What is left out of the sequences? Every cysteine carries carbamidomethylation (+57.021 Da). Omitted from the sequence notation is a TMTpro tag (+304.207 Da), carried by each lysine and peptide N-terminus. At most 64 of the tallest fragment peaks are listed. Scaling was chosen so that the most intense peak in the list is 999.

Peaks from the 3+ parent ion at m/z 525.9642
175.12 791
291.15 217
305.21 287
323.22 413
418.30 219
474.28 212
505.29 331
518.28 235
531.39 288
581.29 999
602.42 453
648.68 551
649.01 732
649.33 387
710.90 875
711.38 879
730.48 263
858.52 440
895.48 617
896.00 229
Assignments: 175.12: y1; 291.15: y5(2+); 305.21: whole tag; 418.30: b1; 531.39: b2; 581.29: y5; 602.42: b3; 730.48: b4; 858.52: b5
Sequence: LLAQQHPPPDR, probability 99%
PTMs: only the fixed ones
Calculated monoisotopic mass: 1574.8854 Da
Mass error: -9.2 ppm
Backbone bonds with an ion: 7 of 10
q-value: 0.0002

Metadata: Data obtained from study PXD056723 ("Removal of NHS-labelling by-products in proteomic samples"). The study's record names Homo sapiens and Bos taurus. The peptides result from digestion with trypsin. Spectra were acquired by HCD fragmentation; the instrument was Orbitrap Ascend.